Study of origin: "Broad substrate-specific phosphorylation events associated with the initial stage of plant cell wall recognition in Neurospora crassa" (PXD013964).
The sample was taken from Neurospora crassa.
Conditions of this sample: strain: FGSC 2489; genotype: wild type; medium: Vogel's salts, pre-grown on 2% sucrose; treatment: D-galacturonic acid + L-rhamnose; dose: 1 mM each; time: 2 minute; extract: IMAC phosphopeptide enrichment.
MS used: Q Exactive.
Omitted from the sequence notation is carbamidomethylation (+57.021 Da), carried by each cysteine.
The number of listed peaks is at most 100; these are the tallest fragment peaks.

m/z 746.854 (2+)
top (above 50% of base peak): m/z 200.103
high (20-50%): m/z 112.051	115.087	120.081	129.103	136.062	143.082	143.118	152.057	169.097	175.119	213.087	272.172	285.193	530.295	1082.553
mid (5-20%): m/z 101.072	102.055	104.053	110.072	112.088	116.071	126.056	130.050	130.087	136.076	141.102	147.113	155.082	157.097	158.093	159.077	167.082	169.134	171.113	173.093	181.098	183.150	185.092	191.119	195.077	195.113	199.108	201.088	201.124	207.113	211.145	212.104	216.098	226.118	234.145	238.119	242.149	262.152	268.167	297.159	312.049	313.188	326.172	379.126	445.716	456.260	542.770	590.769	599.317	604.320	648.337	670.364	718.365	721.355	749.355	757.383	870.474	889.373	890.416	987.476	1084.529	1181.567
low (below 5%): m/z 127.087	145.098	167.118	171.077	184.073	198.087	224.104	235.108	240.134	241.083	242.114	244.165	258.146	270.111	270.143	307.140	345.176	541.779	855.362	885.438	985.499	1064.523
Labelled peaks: 147.113 (y1 +K), 234.145 (y2 +S), 530.295 (y5 +PAQ), 855.362 (y8 +SAS(ph)), 590.769 (y11(2+) +PDI), 143.082 (b2 +AA), 200.103 (b3 +G), 313.188 (b4 +L), 129.103 (y1-18), 130.087 (y1-17), 345.176 (y3-17), 599.317 (y6-98), 757.383 (y8-98), 870.474 (y9-98), 985.499 (y10-98), 1082.553 (y11-98), 541.779 (y11-98(2+)), 115.087 (a2), 285.193 (a4), 242.149 (internal-AGL), 268.167 (internal-GLP), 297.159 (internal-PAQ), 326.172 (internal-LPD), 101.072 (Q immonium)
Possible sequences:
#1 AAGLPDISAS(ph)PAQSK | probable
Elemental formula: C60H102N17O25P
Bond coverage: 7 of 14
Order not fixed by the main ion series: P5-I7, S8-S10, P11-Q13